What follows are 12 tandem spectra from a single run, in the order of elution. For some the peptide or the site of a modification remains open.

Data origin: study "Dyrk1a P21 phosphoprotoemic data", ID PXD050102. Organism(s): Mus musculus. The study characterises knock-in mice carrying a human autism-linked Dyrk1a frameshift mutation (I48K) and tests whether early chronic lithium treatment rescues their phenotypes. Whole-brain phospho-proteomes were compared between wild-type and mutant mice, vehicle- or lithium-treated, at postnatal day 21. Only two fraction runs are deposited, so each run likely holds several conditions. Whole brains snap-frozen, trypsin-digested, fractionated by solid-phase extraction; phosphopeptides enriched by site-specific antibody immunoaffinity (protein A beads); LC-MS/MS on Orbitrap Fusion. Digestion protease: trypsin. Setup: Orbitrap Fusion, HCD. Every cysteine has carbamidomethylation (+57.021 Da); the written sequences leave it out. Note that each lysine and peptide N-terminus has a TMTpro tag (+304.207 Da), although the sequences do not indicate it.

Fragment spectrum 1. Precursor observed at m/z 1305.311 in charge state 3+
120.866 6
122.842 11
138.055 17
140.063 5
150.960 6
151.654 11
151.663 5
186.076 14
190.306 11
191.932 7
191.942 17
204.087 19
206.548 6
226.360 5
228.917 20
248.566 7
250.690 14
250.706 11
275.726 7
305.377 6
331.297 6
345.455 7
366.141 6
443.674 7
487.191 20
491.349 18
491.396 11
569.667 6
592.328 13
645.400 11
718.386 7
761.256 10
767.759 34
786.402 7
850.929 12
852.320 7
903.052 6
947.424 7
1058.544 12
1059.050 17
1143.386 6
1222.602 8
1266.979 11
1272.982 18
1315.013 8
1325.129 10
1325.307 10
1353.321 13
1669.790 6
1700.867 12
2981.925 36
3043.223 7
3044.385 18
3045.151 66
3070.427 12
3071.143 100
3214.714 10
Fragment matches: 645.400 [y3], 592.328 [b3], 1222.602 [b9], 786.402 [b12^2], 1700.867 [b13], 850.929 [b13^2], 1058.544 [y14-H3PO4^2], 1059.050 [y14-H3PO4^2 iso1]
Candidate sequences:
- TGEPSPPHDVLHEPPDTVS[Phospho]DDDKDHGK | very low
- TGEPSPPHDVLHEPPDT[Phospho]VSDDDKDHGK | very low

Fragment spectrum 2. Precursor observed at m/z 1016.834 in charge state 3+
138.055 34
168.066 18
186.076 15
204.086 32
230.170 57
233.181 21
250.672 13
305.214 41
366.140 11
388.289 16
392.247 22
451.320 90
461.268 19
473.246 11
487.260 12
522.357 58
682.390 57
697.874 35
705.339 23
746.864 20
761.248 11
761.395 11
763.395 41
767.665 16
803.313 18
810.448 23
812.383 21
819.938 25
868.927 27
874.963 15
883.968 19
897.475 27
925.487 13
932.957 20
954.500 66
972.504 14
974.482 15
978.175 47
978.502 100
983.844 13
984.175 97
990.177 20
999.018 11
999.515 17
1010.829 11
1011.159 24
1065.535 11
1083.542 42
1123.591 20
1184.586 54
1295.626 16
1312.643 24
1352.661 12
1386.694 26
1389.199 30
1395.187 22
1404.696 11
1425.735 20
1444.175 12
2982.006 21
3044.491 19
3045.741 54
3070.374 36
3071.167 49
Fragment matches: 451.320 [y1], 522.357 [y2], 682.390 [y3], 810.448 [y4], 897.475 [y5], 954.500 [y6], 1083.542 [y7], 1184.586 [y8], 1312.643 [y9], 1425.735 [y10], 1123.591 [y14^2], 392.247 [b1], 803.313 [b4], 746.864 [b7^2], 812.383 [b8^2], 868.927 [b9^2], 932.957 [b10^2], 1065.535 [y7-H2O], 1295.626 [y9-NH3], 461.268 [b2-H3PO4], 705.339 [b4-H3PO4], 697.874 [b7-H3PO4^2], 763.395 [b8-H3PO4^2], 819.938 [b9-H3PO4^2], 883.968 [b10-H3PO4^2], 974.482 [b11-H2O^2], 999.018 [b12-H3PO4^2], 984.175 [precursor-H3PO4^3], 1010.829 [precursor-H2O^3], 1011.159 [precursor-NH3^3], 305.214 [intact tag], 999.515 [b12-H3PO4^2 iso1]
Candidate sequences:
- SS[Phospho]EDKQEMLQTEGSQCAK | high
- S[Phospho]SEDKQEMLQTEGSQCAK | very low
PTMs: phosphorylation on S2
Explained intensity: 56%
Source protein: V-type proton ATPase subunit H (Atp6v1h, Q8BVE3)
Residues: 58-75

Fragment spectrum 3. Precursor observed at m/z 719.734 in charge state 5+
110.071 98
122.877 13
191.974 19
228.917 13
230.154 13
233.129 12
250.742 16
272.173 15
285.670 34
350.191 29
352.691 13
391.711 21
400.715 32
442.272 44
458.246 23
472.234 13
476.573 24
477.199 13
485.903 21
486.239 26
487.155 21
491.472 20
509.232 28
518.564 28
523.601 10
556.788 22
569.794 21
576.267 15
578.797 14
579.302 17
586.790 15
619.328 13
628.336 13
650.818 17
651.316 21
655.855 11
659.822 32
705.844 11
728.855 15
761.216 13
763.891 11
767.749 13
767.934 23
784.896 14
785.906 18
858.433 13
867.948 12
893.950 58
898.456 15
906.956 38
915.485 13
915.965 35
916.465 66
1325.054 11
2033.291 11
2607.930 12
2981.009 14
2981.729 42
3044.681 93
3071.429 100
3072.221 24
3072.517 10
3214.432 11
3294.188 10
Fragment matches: 272.173 [y2], 915.485 [y8], 458.246 [y8^2], 442.272 [b1], 285.670 [b2^2], 350.191 [b3^2], 518.564 [b10^3], 400.715 [y7-H2O^2], 898.456 [y8-NH3], 578.797 [y11-H3PO4^2], 628.336 [y12-H3PO4^2], 785.906 [y15-H3PO4^2], 915.965 [y17-H3PO4^2], 391.711 [b4-H3PO4^2], 659.822 [b9-H3PO4^2], 784.896 [b11-H3PO4^2], 477.199 [internal-PYSE], 576.267 [internal-PYSEV], 110.071 [imm H], 579.302 [y11-H3PO4^2 iso1], 916.465 [y17-H3PO4^2 iso1]
Candidate sequences:
- HQET[Phospho]YGSTQHLPYSEVVTS[Phospho]APGTMTRPR | very low
- HQET[Phospho]YGSTQHLPYSEVVT[Phospho]SAPGTMTRPR | very low
- HQETYGS[Phospho]TQHLPYSEVVTS[Phospho]APGTMTRPR | very low
- HQETYGS[Phospho]TQHLPYSEVVT[Phospho]SAPGTMTRPR | very low

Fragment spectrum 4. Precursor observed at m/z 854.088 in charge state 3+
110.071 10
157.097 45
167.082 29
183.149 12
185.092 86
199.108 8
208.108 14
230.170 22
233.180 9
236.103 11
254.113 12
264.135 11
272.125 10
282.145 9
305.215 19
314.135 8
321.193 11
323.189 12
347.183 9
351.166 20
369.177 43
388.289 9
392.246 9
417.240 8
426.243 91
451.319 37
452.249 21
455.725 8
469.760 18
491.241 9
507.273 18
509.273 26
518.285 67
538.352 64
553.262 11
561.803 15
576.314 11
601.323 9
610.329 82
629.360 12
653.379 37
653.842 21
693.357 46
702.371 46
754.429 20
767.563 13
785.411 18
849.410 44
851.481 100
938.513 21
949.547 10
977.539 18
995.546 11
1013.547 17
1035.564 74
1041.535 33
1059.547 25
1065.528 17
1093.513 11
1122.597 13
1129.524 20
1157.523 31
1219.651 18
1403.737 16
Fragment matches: 451.319 [y1], 538.352 [y2], 653.379 [y3], 754.429 [y4], 851.481 [y5], 426.243 [y5^2], 938.513 [y6], 469.760 [y6^2], 1035.564 [y7], 518.285 [y7^2], 1122.597 [y8], 561.803 [y8^2], 1219.651 [y9], 610.329 [y9^2], 653.842 [y10^2], 1403.737 [y11], 702.371 [y11^2], 452.249 [b1], 509.273 [b2], 693.357 [b4], 1157.523 [b8], 417.240 [y5-H2O^2], 601.323 [y9-H2O^2], 629.360 [b4-CH4SO], 849.410 [b6-H3PO4], 1059.547 [b8-H3PO4], 1129.524 [a8], 157.097 [internal-PS-CO], 167.082 [internal-PS-H2O], 185.092 [internal-PS], 199.108 [internal-PT], 254.113 [internal-PSS-H2O], 264.135 [internal-PSP-H2O], 272.125 [internal-PSS], 282.145 [internal-PSP], 314.135 [internal-PTD], 369.177 [internal-PSPS], 553.262 [internal-PSPSPS], 305.215 [intact tag]
Candidate sequences:
- M[Oxidation]GPSSS[Phospho]PIPSPSPSPTDSK | moderate
- M[Oxidation]GPSS[Phospho]SPIPSPSPSPTDSK | very low
Source protein: Protein kinase C gamma type (Prkcg, P63318)
Residues: 317-335

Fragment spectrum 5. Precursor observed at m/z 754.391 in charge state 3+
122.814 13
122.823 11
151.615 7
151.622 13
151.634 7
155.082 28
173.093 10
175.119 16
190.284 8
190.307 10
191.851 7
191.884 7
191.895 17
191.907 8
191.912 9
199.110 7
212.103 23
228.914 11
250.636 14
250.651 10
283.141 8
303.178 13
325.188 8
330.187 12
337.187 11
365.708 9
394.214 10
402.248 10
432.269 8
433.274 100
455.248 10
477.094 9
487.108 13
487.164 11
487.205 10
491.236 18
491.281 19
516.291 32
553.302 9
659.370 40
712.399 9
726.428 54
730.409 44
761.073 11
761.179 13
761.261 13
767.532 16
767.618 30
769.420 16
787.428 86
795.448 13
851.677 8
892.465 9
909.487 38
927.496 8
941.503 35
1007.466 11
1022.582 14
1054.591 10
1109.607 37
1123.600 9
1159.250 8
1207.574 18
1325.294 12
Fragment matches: 175.119 [y1], 303.178 [y2], 402.248 [y3], 516.291 [y4], 726.428 [y6], 1007.466 [y8], 433.274 [b1], 659.370 [b3], 730.409 [b4], 787.428 [b5], 941.503 [b7], 1054.591 [b8], 795.448 [y7-H3PO4], 909.487 [y8-H3PO4], 455.248 [y8-H3PO4^2], 1022.582 [y9-H3PO4], 1109.607 [y10-H3PO4], 712.399 [b4-H2O], 769.420 [b5-H2O], 1123.600 [b9-H2O], 155.082 [internal-GP], 212.103 [internal-GPG], 283.141 [internal-AGPG], 325.188 [internal-PIN]
Candidate sequences:
- QPEAGPGLSLNS[Phospho]PINVQR | very high
PTMs: phosphorylation on S12
Explained intensity: 59%
Source protein: Frmpd3 (Frmpd3, A0A3G0YW97)
Residues: 1342-1359

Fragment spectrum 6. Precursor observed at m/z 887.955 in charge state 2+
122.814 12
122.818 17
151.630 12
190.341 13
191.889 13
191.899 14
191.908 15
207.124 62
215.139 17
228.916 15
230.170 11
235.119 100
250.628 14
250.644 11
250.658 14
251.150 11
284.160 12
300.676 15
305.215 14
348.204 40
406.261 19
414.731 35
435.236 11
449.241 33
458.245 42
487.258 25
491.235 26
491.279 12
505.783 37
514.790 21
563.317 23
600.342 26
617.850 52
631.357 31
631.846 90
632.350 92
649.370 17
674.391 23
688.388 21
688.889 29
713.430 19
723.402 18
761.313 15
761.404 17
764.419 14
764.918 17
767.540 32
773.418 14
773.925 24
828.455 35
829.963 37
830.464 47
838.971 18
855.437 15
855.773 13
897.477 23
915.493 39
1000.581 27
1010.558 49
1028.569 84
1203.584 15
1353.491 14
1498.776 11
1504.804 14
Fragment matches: 406.261 [b1], 600.342 [b3], 713.430 [b4], 828.455 [b5], 915.493 [b6], 458.245 [b6^2], 1028.569 [b7], 514.790 [b7^2], 563.317 [b8^2], 631.846 [b9^2], 688.388 [b10^2], 215.139 [y2-H3PO4], 649.370 [y6-H3PO4], 897.477 [b6-H2O], 449.241 [b6-H2O^2], 1010.558 [b7-H2O], 505.783 [b7-H2O^2], 773.418 [b12-H3PO4^2], 1000.581 [a7], 838.971 [precursor-H3PO4^2], 348.204 [internal-LPH], 435.236 [internal-SLPH], 305.215 [intact tag], 632.350 [b9^2 iso1], 688.889 [b10^2 iso1], 773.925 [b12-H3PO4^2 iso1]
Candidate sequences:
- TGHLDSLPHLST[Phospho]L | moderate
- TGHLDSLPHLS[Phospho]TL | very low
Source protein: Proline-rich protein 18 (Prr18, Q6PAN7)
Residues: 295-307

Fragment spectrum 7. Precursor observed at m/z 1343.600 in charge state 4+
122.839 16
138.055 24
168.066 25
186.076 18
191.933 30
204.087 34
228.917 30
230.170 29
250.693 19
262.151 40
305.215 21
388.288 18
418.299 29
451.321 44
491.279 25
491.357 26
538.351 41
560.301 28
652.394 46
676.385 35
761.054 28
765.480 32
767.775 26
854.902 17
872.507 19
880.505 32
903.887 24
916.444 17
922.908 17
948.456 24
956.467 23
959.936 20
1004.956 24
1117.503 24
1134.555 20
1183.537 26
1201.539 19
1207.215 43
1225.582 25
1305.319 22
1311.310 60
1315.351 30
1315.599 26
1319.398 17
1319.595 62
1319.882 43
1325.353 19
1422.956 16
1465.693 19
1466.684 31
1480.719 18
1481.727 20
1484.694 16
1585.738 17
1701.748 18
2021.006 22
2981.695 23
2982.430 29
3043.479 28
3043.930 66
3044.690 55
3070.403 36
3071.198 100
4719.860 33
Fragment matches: 451.321 [y1], 538.351 [y2], 652.394 [y3], 765.480 [y4], 880.505 [y5], 418.299 [b1], 676.385 [b3], 872.507 [b5], 1465.693 [b10], 305.215 [intact tag], 1466.684 [b10 iso1]
Candidate sequences:
- IEEPVSMEMDNHLS[Phospho]DKDESCYDNAEAAFSDDEEDLNSK | very low
- IEEPVSMEMDNHLSDKDES[Phospho]CYDNAEAAFSDDEEDLNSK | very low
- IEEPVSMEMDNHLSDKDESCYDNAEAAFS[Phospho]DDEEDLNSK | very low
- IEEPVS[Phospho]MEMDNHLSDKDESCYDNAEAAFSDDEEDLNSK | very low

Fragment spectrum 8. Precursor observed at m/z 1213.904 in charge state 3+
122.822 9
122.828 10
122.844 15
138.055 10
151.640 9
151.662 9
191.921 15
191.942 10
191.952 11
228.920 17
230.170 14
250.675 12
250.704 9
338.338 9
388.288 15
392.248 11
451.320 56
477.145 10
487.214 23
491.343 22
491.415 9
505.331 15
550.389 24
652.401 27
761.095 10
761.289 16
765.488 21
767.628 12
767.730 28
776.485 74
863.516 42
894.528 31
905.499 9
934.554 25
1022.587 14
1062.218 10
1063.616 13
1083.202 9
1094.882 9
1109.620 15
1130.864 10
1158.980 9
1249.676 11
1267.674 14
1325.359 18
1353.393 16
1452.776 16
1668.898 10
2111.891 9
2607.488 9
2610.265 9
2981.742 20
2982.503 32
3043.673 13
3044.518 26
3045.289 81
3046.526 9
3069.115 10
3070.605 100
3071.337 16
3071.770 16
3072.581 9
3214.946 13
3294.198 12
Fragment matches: 451.320 [y1], 550.389 [y2], 776.485 [y4], 863.516 [y5], 934.554 [y6], 392.248 [b1], 505.331 [b2], 652.401 [b3], 765.488 [b4], 894.528 [b5], 1022.587 [b6], 1109.620 [b7], 1452.776 [b11], 1249.676 [b9-H2O]
Candidate sequences:
- SLFLEQSSAGQYTNS[Phospho]DEEDGYASPEVK | low
- SLFLEQSSAGQYTNSDEEDGY[Phospho]ASPEVK | very low
- SLFLEQSSAGQYT[Phospho]NSDEEDGYASPEVK | very low
- SLFLEQSSAGQY[Phospho]TNSDEEDGYASPEVK | very low
Source protein: RIMS-binding protein 2 (Rimbp2, Q80U40)
Residues: 706-732

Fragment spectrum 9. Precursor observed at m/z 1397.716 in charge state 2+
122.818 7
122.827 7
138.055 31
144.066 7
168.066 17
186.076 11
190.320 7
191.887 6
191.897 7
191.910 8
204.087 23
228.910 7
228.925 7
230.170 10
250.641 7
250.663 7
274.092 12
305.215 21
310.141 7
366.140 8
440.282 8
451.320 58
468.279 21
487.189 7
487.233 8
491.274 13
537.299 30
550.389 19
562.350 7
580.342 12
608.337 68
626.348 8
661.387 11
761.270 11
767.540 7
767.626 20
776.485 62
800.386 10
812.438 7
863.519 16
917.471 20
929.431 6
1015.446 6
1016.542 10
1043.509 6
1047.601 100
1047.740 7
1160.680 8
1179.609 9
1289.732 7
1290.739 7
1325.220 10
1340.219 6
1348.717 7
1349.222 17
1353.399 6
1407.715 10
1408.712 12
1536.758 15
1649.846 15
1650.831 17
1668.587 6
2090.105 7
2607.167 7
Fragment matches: 451.320 [y1], 550.389 [y2], 776.485 [y4], 863.519 [y5], 1047.601 [y7], 1160.680 [y8], 1289.732 [y9], 468.279 [b1], 1015.446 [b6], 537.299 [b2-H3PO4], 608.337 [b3-H3PO4], 917.471 [b6-H3PO4], 1016.542 [b7-H3PO4], 1179.609 [b8-H3PO4], 1407.715 [b10-H3PO4], 1536.758 [b11-H3PO4], 1649.846 [b12-H3PO4], 440.282 [a1], 1348.717 [precursor-H3PO4^2], 310.141 [internal-PPD], 305.215 [intact tag], 1290.739 [y9 iso1], 1349.222 [precursor-H3PO4^2 iso1], 1408.712 [b10-H3PO4 iso1]
Candidate sequences:
- YS[Phospho]APPDVYLDEIPSSPEVK | very high
PTMs: phosphorylation on S2
Explained intensity: 59%
Source protein: Serine/threonine-protein kinase WNK2 (Wnk2, Q3UH66)
Residues: 1712-1730

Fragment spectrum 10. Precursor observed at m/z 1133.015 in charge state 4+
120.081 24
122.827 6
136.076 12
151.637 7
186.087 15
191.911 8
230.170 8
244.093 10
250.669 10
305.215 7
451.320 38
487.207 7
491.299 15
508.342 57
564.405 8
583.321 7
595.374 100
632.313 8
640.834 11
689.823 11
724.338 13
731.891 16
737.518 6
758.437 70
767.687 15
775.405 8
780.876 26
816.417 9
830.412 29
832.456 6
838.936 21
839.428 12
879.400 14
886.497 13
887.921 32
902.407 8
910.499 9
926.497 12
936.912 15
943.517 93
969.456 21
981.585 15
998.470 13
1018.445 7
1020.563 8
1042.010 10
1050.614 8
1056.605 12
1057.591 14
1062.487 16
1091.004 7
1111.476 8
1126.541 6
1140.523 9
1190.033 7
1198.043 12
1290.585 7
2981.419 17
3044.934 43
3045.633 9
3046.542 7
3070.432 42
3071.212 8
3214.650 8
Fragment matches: 451.320 [y1], 508.342 [y2], 595.374 [y3], 758.437 [y4], 886.497 [y5], 943.517 [y6], 1056.605 [y7], 737.518 [b1], 981.585 [b3], 491.299 [b3^2], 632.313 [b5^2], 689.823 [b6^2], 879.400 [b9^2], 936.912 [b10^2], 1018.445 [b11^2], 1111.476 [b13^2], 926.497 [y6-NH3], 1050.614 [b4-H3PO4], 583.321 [b5-H3PO4^2], 640.834 [b6-H3PO4^2], 724.338 [b7-H3PO4^2], 780.876 [b8-H3PO4^2], 830.412 [b9-H3PO4^2], 887.921 [b10-H3PO4^2], 969.456 [b11-H3PO4^2], 1062.487 [b13-H3PO4^2], 1091.004 [b14-H3PO4^2], 1140.523 [b15-H3PO4^2], 186.087 [internal-GQ], 244.093 [internal-NE], 120.081 [imm F], 136.076 [imm Y], 305.215 [intact tag]
Candidate sequences:
- KEDS[Phospho]DDS[Phospho]LVDYGEGVNGQFNEDGSFIGQYSGK | very high
PTMs: phosphorylation on S4 and phosphorylation on S7
Explained intensity: 67%
Source protein: Neuronal cell adhesion molecule (Nrcam, Q810U4)
Residues: 1200-1231

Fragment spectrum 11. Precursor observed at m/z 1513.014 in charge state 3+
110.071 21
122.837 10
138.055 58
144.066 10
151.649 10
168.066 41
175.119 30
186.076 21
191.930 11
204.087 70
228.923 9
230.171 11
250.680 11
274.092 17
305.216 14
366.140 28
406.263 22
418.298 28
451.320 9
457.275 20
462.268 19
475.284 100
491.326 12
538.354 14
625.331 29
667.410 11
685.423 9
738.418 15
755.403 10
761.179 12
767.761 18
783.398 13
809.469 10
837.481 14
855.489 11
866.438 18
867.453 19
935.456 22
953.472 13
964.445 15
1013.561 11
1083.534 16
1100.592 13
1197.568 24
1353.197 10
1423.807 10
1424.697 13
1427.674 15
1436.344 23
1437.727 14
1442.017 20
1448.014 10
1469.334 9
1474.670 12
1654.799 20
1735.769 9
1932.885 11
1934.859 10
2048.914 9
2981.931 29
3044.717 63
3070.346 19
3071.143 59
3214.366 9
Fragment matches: 175.119 [y1], 462.268 [y4], 625.331 [y5], 738.418 [y6], 867.453 [y7], 1083.534 [y9], 1197.568 [y10], 1424.697 [y12], 1654.799 [y14], 1932.885 [y16], 406.263 [b1], 783.398 [b4], 475.284 [b2-H3PO4], 685.423 [b4-H3PO4], 866.438 [b5-H2O], 953.472 [b6-H3PO4], 755.403 [a4], 110.071 [imm H], 305.216 [intact tag]
Candidate sequences:
- TS[Phospho]PLTS[Phospho]PTNCSHGGLSPSMLDYDTENLNSEEIYSSLR | low
- TS[Phospho]PLT[Phospho]SPTNCSHGGLSPSMLDYDTENLNSEEIYSSLR | very low
- TS[Phospho]PLTSPTNCSHGGLS[Phospho]PSMLDYDTENLNSEEIYSSLR | very low

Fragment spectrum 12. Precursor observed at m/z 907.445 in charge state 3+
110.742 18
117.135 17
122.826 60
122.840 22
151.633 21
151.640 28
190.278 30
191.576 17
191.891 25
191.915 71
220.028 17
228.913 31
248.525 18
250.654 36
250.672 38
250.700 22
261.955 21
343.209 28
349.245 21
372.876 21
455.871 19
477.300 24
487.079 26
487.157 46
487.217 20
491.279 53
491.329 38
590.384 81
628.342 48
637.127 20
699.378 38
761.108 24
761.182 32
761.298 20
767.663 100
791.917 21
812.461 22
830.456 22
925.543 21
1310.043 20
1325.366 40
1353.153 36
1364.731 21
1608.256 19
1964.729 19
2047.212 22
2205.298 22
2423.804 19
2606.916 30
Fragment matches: 343.209 [y3], 628.342 [y6], 699.378 [y7], 812.461 [y8], 925.543 [y9], 477.300 [b2], 590.384 [b3]
Candidate sequences:
- TALPTS[Phospho]GSS[Phospho]TGELELLAGEVPAR | very low
- TALPT[Phospho]S[Phospho]GSSTGELELLAGEVPAR | very low
- TALPT[Phospho]SGSS[Phospho]TGELELLAGEVPAR | very low
- TALPTS[Phospho]GS[Phospho]STGELELLAGEVPAR | very low